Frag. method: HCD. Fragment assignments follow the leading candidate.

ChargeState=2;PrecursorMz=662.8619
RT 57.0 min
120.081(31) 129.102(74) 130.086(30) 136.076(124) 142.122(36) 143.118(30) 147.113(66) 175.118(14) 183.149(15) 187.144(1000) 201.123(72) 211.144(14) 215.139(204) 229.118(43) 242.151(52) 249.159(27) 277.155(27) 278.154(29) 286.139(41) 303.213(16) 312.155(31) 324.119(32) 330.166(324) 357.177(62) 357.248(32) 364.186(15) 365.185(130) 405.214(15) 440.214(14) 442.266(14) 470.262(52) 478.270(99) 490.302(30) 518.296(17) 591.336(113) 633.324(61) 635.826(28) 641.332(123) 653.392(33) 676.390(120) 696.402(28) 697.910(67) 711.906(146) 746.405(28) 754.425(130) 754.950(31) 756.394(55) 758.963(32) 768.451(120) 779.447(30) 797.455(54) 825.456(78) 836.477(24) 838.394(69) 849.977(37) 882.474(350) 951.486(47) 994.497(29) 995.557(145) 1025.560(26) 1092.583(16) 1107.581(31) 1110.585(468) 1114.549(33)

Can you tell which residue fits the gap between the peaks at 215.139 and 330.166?
Gap 115.027: aspartate (D), residue mass 115.027.

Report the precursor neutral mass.
Neutral mass: 1323.709 Da; formula: (m/z − 1.00728) × 2.

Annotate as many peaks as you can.
129.102 → y1-H2O
130.086 → y1-NH3
136.076 → imm(Y)
147.113 → y1
187.144 → a2
201.123 → int. LS
215.139 → b2
229.118 → int. ID
242.151 → int. LGA
249.159 → int. LY-CO
277.155 → int. LY
278.154 → y2
286.139 → int. DLG
312.155 → b3-H2O
330.166 → b3
357.177 → int. DLGA
364.186 → int. YLS
365.185 → y3
405.214 → int. GALY
478.270 → y4
641.332 → y5
825.456 → y7
882.474 → y8
995.557 → y9
1092.583 → y10-H2O
1110.585 → y10

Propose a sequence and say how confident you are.
TIDLGALYLSMK
Probability correct: 99%

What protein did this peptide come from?
Pleckstrin (PLEK, P08567), residues 123 to 134.

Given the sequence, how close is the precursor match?
With a calculated m/z of 662.8627, the error comes to -1.2 ppm.